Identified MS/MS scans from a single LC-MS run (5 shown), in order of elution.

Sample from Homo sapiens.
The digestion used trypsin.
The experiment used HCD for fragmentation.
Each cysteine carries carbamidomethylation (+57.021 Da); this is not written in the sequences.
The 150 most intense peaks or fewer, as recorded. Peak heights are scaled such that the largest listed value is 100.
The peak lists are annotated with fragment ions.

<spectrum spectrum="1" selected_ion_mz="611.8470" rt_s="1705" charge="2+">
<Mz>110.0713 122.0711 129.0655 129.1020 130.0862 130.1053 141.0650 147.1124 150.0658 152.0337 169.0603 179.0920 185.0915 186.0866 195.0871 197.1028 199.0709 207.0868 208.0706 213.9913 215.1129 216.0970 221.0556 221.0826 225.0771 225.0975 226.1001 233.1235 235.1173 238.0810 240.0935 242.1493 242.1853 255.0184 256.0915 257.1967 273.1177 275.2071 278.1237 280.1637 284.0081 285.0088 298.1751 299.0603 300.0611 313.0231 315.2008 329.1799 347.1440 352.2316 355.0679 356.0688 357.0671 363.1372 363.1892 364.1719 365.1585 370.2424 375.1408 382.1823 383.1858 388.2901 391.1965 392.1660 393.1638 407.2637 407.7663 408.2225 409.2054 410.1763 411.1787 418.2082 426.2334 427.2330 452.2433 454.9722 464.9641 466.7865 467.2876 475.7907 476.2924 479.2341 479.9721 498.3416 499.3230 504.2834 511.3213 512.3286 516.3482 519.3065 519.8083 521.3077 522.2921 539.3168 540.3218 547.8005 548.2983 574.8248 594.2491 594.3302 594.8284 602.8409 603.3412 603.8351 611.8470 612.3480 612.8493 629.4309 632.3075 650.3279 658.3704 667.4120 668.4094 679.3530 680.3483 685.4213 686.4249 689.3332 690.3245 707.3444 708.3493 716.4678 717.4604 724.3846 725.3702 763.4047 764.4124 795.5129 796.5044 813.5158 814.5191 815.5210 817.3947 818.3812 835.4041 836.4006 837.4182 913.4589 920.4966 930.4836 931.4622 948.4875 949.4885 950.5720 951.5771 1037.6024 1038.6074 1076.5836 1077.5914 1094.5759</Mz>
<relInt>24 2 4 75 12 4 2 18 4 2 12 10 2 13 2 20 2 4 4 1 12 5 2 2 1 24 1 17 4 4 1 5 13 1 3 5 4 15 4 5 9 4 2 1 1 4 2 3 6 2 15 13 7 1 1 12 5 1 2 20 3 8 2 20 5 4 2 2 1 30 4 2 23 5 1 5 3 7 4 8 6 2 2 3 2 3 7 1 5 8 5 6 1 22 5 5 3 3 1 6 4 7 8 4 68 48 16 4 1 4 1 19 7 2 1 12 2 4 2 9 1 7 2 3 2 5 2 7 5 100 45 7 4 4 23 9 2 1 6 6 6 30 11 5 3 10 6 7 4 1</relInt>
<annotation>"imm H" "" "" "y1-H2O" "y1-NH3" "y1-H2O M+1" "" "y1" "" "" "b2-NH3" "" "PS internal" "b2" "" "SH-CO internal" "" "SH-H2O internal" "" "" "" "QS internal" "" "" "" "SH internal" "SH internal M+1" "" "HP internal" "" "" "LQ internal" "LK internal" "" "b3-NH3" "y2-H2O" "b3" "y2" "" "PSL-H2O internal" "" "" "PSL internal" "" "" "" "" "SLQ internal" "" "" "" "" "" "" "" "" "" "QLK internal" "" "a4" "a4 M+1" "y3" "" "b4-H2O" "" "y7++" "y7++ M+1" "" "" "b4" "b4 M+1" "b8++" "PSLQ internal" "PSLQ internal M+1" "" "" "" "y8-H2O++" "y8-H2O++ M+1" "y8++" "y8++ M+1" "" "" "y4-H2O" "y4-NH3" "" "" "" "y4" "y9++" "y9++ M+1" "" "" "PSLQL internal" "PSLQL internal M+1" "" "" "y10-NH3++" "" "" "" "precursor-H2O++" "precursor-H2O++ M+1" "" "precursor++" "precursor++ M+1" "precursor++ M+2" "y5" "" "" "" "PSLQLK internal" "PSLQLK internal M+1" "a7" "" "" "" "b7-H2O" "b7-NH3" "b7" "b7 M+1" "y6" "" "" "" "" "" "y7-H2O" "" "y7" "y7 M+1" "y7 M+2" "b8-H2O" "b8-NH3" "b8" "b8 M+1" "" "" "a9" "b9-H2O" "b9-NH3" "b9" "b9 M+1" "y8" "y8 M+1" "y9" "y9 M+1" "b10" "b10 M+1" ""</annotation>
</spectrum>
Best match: GQSHPSLQLKK - 99%

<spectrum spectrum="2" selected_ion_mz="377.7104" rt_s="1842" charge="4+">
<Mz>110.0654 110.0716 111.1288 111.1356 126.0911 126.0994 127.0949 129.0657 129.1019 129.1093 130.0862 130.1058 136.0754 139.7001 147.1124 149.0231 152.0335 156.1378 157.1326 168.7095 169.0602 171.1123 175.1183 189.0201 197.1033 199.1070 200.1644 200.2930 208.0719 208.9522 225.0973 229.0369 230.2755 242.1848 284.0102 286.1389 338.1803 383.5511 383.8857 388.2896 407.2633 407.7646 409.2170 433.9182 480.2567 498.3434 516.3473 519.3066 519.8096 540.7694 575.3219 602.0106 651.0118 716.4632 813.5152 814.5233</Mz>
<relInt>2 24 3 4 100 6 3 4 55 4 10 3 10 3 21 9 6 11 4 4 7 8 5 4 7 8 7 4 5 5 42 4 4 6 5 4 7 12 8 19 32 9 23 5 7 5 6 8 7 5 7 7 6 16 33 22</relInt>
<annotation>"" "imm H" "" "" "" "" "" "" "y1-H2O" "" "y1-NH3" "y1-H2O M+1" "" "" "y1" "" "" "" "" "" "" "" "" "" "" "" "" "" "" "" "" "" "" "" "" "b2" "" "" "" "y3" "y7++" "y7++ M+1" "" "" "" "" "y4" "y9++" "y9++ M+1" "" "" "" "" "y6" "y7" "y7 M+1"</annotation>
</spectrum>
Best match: (+42.01)-DKGQSHPSLQLKK - 99%

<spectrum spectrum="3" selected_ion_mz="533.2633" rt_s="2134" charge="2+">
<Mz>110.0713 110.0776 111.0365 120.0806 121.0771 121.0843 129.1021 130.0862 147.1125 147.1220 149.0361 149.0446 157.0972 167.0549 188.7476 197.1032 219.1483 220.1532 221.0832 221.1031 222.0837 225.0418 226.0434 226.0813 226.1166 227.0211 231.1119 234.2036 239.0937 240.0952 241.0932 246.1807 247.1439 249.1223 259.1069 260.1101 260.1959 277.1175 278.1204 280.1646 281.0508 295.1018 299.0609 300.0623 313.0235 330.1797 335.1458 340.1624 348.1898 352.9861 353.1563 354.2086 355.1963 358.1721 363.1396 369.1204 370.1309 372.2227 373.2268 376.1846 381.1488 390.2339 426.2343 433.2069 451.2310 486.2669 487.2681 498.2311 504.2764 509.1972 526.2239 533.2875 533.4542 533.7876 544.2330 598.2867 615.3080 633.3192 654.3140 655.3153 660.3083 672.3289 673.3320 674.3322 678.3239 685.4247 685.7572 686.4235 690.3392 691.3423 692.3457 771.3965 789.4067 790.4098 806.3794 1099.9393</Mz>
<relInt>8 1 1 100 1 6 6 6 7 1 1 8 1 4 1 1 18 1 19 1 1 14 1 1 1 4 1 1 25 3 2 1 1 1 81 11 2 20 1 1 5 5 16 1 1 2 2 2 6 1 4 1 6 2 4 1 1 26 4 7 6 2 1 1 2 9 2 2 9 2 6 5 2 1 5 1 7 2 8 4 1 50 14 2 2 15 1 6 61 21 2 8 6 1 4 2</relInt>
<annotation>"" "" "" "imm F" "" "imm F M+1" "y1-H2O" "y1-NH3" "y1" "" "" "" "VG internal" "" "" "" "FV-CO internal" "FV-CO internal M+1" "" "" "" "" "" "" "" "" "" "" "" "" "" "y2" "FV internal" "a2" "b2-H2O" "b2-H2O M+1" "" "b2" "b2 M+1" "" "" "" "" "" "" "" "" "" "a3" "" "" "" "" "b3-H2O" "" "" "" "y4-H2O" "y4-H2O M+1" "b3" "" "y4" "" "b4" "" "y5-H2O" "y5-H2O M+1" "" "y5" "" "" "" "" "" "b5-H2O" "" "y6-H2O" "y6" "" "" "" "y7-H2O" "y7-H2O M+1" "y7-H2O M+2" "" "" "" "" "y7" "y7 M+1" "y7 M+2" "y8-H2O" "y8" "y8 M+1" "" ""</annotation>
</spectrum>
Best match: (+42.01)-SFVGENSGVK - 99%

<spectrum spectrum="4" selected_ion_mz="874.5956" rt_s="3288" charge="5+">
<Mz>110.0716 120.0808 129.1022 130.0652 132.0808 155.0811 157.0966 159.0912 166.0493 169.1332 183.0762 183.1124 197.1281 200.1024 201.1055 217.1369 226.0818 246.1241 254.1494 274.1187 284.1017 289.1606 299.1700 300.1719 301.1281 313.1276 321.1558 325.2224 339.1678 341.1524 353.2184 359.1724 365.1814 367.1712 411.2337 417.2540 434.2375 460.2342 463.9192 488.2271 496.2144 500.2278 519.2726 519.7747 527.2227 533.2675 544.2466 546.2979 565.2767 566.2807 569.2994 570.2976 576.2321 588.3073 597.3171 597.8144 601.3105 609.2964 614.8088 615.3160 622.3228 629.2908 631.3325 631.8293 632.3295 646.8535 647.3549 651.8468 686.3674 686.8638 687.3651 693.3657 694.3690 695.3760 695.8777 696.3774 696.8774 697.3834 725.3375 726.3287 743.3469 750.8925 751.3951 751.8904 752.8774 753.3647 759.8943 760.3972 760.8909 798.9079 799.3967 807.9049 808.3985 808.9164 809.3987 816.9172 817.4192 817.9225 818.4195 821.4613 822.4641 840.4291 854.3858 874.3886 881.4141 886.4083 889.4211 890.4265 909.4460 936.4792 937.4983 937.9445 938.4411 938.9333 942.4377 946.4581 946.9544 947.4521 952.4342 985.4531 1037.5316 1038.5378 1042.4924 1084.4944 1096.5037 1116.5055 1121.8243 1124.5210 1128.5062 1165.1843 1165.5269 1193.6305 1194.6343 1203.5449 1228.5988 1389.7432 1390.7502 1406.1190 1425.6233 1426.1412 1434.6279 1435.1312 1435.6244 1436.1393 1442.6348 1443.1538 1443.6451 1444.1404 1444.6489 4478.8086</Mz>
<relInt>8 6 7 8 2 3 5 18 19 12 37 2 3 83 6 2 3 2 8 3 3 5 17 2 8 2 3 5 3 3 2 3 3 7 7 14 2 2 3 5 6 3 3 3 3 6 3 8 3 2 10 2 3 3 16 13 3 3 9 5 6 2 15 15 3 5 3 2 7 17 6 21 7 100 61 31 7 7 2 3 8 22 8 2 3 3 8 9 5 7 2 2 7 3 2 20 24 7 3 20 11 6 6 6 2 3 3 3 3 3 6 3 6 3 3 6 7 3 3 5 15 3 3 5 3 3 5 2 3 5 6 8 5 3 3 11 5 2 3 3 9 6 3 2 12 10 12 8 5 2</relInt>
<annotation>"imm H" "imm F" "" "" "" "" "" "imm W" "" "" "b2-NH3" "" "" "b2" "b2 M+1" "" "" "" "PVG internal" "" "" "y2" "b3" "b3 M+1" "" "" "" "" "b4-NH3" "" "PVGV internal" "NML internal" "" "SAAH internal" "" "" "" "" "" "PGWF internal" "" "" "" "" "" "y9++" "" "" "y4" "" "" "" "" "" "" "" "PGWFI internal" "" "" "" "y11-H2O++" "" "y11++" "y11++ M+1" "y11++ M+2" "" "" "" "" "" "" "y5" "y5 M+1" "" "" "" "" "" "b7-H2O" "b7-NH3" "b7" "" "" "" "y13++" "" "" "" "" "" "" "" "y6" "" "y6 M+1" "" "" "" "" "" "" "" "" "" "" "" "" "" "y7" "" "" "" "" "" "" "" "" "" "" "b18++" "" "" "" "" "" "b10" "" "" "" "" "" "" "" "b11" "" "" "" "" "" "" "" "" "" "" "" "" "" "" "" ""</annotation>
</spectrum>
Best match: AQVGSWNMLESAAHPGWFICTSCNCNEPVGVTDKFENR - 90%

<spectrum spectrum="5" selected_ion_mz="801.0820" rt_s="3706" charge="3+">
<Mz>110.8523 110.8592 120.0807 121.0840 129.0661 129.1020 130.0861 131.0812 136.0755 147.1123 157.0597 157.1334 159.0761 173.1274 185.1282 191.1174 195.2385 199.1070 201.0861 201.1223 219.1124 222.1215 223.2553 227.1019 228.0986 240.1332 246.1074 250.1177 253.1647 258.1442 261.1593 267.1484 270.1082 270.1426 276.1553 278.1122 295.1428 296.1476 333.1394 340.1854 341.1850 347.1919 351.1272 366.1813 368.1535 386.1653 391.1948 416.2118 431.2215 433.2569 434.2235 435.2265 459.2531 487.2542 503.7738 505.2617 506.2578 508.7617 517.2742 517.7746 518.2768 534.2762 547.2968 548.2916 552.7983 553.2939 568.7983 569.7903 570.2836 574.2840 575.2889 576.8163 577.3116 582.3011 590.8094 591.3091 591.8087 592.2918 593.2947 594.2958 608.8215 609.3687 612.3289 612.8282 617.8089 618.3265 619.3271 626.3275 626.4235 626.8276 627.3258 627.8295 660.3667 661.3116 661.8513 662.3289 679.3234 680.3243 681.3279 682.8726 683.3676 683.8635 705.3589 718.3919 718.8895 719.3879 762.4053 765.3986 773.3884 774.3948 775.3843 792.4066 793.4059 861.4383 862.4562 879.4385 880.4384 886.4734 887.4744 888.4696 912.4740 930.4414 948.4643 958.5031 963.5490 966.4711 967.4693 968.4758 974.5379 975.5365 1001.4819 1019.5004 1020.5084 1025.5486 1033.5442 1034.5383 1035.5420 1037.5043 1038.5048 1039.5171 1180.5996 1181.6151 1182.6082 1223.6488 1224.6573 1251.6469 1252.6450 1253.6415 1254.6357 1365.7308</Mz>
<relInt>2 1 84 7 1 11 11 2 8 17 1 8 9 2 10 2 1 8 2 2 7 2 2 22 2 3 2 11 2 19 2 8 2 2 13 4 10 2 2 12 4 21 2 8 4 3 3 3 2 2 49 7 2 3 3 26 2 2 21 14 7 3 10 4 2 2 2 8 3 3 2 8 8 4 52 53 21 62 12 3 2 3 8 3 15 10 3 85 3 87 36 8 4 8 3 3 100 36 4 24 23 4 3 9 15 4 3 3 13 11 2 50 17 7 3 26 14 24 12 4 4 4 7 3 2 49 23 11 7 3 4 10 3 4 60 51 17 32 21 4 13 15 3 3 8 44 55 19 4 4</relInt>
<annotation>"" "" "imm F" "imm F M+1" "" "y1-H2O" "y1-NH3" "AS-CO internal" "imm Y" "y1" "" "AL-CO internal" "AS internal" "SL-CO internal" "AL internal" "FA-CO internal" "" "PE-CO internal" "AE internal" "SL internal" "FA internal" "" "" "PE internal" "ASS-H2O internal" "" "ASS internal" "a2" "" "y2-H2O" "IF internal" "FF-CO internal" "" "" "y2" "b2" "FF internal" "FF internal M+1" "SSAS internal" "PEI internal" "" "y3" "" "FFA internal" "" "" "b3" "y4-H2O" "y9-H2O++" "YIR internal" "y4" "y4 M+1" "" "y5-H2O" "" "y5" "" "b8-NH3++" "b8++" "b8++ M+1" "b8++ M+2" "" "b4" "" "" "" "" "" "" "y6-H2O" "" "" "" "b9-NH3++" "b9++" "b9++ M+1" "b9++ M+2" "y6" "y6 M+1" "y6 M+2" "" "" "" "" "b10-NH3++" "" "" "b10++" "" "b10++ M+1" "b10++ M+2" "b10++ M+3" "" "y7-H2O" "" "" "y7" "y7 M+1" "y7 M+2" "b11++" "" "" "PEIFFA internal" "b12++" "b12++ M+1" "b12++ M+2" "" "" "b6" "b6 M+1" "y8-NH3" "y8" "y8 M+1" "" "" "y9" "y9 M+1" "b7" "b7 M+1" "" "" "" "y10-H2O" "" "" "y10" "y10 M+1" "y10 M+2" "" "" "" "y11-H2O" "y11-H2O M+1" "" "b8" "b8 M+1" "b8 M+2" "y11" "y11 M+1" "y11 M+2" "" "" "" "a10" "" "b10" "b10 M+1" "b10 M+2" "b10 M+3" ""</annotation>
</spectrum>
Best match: NYIRPEIFFALASSLSSASAEK - 99%